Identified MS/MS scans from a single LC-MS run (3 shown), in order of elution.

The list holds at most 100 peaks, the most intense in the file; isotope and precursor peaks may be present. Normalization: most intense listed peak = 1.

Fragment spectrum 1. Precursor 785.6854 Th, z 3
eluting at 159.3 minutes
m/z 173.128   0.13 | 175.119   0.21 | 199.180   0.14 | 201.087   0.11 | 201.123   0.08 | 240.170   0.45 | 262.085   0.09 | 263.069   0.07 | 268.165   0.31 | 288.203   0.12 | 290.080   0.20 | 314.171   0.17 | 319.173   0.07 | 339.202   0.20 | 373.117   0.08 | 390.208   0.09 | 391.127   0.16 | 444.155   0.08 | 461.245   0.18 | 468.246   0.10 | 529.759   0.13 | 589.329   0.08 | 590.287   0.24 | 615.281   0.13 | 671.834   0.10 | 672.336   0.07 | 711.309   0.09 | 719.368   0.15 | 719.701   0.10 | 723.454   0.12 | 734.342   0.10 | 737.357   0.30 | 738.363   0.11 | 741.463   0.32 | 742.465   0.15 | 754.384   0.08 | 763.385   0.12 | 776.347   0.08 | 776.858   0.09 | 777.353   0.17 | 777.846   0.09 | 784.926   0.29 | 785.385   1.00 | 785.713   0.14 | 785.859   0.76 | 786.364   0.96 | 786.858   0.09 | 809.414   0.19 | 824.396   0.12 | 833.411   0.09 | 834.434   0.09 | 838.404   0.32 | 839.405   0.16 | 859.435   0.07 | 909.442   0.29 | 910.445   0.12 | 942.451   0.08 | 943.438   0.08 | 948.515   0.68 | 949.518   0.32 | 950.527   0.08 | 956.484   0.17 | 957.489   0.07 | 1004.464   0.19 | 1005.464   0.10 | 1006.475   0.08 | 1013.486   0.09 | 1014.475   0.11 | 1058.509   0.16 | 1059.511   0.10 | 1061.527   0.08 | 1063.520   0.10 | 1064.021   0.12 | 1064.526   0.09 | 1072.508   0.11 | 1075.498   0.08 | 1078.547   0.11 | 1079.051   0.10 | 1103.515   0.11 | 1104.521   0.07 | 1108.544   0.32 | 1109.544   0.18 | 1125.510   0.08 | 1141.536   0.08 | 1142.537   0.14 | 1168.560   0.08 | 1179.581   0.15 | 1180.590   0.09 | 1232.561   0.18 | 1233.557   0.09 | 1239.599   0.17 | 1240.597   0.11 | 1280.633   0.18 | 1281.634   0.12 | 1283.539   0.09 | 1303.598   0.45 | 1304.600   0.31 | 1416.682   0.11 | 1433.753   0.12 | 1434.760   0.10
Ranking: {"M[+15.9949]DEETLKAEGYYATFEAAGSR": "confident, 99%"}
Peaks accounted for: 175.119 y(1)+, 263.069 b(2)+, 319.173 y(3)+, 390.208 y(4)+, 461.245 y(5)+, 590.287 y(6)+, 711.309 y(13)++, 737.357 y(7)+, 738.363 y(7)+ M+1, 838.404 y(8)+, 839.405 y(8)+ M+1, 909.442 y(9)+, 910.445 y(9)+ M+1, 1072.508 y(10)+, 1283.539 b(11)+
Looks chimeric with: C[+57.0215]ETAC[+57.0215]PTDFLSIR, 2+, precursor 785.35. Ions: 288.203 y(2)+, 290.080 b(2)+, 391.127 b(3)+, 948.515 y(8)+, 1108.544 y(9)+, 1179.581 y(10)+, 1280.633 y(11)+

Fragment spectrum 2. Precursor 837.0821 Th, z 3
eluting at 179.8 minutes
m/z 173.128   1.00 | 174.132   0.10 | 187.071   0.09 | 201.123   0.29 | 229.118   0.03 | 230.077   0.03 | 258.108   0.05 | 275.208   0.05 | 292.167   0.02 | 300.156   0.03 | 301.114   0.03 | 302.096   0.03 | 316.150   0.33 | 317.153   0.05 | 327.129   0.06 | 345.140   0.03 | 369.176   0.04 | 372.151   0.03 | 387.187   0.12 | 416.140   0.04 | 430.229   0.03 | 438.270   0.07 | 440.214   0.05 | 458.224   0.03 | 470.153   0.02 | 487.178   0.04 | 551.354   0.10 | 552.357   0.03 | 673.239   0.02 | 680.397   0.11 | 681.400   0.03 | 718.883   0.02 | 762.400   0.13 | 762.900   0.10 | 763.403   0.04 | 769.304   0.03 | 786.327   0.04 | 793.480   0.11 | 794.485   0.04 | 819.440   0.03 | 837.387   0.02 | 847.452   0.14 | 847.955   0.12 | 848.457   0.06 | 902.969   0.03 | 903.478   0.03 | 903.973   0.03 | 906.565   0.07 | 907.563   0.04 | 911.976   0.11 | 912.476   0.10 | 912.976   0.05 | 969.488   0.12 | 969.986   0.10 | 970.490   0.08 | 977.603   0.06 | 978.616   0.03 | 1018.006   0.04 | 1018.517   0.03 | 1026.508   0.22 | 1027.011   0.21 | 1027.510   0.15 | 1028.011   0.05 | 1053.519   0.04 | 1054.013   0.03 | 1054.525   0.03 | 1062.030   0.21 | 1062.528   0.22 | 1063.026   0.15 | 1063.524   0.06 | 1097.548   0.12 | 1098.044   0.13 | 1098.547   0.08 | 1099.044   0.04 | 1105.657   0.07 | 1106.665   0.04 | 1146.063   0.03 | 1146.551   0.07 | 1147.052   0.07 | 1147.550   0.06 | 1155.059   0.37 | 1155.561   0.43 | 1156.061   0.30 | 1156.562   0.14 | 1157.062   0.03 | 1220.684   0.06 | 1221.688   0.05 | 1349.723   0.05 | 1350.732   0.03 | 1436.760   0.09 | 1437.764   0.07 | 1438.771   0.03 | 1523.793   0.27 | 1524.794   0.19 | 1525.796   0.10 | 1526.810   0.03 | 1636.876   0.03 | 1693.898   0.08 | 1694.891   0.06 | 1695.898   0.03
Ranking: {"SIDAANDEGISSEDQALLELYKK": "confident, 99%"}
Peaks accounted for: 173.128 a(2)+, 174.132 a(2)+ M+1, 187.071 int. DA, 201.123 b(2)+, 229.118 int. ID, 230.077 int. ND, 258.108 int. DAA, 275.208 y(2)+, 292.167 int. YK, 300.156 int. IDA, 301.114 int. AND, 302.096 int. DEG, 316.150 b(3)+, 317.153 b(3)+ M+1, 369.176 b(4)-H2O+, 372.151 int. DAAN, 387.187 b(4)+, 416.140 int. NDEG, 430.229 a(5)+, 438.270 y(3)+, 440.214 b(5)-H2O+, 458.224 b(5)+, 551.354 y(4)+, 552.357 y(4)+ M+1, 680.397 y(5)+, 681.400 y(5)+ M+1, 718.883 y(12)++, 762.400 y(13)++, 762.900 y(13)++ M+1, 763.403 y(13)++ M+2, 793.480 y(6)+, 794.485 y(6)+ M+1, 847.452 y(15)++, 847.955 y(15)++ M+1, 848.457 y(15)++ M+2, 902.969 y(16)-H2O++, 903.478 y(16)-H2O++ M+1, 903.973 y(16)-H2O++ M+2, 906.565 y(7)+, 907.563 y(7)+ M+1, 911.976 y(16)++, 912.476 y(16)++ M+1, 912.976 y(16)++ M+2, 969.488 y(17)++, 969.986 y(17)++ M+1, 970.490 y(17)++ M+2, 977.603 y(8)+, 1026.508 y(18)++, 1027.011 y(18)++ M+1, 1027.510 y(18)++ M+2, 1028.011 y(18)++ M+3, 1053.519 y(19)-NH3++, 1054.013 y(19)-NH3++ M+1, 1062.030 y(19)++, 1062.528 y(19)++ M+1, 1063.026 y(19)++ M+2, 1063.524 y(19)++ M+3, 1097.548 y(20)++, 1098.044 y(20)++ M+1, 1098.547 y(20)++ M+2, 1099.044 y(20)++ M+3, 1105.657 y(9)+, 1106.665 y(9)+ M+1, 1146.063 y(21)-H2O++, 1146.551 y(21)-NH3++, 1147.052 y(21)-NH3++ M+1, 1147.550 y(21)-NH3++ M+2, 1155.059 y(21)++, 1155.561 y(21)++ M+1, 1156.061 y(21)++ M+2, 1156.562 y(21)++ M+3, 1220.684 y(10)+, 1221.688 y(10)+ M+1, 1349.723 y(11)+, 1350.732 y(11)+ M+1, 1436.760 y(12)+, 1437.764 y(12)+ M+1, 1438.771 y(12)+ M+2, 1523.793 y(13)+, 1524.794 y(13)+ M+1, 1525.796 y(13)+ M+2, 1526.810 y(13)+ M+3, 1636.876 y(14)+, 1693.898 y(15)+, 1694.891 y(15)+ M+1, 1695.898 y(15)+ M+2

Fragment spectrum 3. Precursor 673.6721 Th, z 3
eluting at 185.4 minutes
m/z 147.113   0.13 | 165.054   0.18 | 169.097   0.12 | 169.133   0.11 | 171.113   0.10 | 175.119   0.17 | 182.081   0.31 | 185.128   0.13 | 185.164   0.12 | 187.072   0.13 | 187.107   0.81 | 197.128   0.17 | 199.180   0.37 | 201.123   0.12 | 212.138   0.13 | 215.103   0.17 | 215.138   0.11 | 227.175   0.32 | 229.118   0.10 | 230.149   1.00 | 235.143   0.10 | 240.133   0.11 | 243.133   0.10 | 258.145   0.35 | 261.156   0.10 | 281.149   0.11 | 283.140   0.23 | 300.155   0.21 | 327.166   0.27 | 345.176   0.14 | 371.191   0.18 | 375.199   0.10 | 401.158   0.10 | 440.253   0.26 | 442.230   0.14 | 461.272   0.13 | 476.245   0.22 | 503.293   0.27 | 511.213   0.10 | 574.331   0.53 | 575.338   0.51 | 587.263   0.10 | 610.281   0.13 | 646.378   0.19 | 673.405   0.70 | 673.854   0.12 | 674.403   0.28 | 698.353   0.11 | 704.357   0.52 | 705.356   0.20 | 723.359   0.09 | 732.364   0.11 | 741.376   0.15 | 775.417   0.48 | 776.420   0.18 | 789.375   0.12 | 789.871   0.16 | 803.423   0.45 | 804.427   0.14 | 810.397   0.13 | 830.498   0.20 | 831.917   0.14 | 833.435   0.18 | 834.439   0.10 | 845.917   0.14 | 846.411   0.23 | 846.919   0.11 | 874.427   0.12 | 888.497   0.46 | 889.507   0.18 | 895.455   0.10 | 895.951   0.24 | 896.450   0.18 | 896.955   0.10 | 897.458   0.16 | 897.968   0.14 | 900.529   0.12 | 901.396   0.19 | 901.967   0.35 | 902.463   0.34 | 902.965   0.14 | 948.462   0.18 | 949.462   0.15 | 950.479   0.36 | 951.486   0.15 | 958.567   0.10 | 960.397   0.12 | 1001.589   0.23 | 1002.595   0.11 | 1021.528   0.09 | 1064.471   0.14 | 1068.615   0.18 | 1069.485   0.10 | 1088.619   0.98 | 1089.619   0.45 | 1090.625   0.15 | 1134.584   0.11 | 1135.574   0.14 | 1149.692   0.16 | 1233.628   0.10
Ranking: {"LEQSEPSLNAFVEVTAER": "probable, 90%"}
Peaks accounted for: 175.119 y(1)+, 215.138 a(2)+, 243.133 b(2)+, 371.191 b(3)+, 375.199 y(3)+, 476.245 y(4)+, 587.263 b(5)+, 704.357 y(6)+, 705.356 y(6)+ M+1, 803.423 y(7)+, 804.427 y(7)+ M+1, 950.479 y(8)+, 951.486 y(8)+ M+1, 1021.528 y(9)+, 1135.574 y(10)+

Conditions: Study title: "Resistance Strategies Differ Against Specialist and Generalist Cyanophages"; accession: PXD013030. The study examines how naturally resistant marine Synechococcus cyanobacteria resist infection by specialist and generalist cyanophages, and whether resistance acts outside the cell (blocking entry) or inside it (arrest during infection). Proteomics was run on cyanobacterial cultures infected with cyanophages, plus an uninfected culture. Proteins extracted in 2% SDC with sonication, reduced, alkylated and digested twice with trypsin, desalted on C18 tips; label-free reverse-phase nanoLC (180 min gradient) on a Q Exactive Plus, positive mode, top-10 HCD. Recorded for this sample: organism: Synechococcus; treatment: uninfected. The peptides result from digestion with trypsin. Precursor fragmentation: HCD.